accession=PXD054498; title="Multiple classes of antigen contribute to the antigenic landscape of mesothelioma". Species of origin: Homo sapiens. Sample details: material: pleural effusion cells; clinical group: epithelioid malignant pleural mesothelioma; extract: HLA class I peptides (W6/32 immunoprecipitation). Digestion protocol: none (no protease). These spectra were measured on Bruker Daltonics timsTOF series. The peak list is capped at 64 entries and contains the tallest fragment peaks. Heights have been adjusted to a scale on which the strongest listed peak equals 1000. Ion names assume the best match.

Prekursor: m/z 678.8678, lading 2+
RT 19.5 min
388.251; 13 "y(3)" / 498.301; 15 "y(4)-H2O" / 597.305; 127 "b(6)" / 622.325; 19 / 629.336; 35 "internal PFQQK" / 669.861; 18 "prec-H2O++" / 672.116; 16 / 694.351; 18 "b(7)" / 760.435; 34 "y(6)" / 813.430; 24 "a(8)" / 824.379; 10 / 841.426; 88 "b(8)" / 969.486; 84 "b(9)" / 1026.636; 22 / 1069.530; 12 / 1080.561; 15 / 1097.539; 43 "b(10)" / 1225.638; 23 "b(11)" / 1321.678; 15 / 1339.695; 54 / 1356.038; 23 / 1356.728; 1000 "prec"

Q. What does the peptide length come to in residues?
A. 12 residues.

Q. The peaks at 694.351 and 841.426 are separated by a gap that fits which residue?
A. It works out to 147.075, which fits phenylalanine (F) (residue mass 147.068).

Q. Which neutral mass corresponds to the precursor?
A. Computed: 1355.721 Da. Method: (m/z − 1.00728) × 2.

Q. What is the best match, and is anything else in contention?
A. SPRAANPFQQKL [0.99]

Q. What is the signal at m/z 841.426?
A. The ion b(8) gives the peak at m/z 841.426; it corresponds to the first 8 residues (SPRAANPF), charge 1+.

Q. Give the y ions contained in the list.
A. y3 and y6.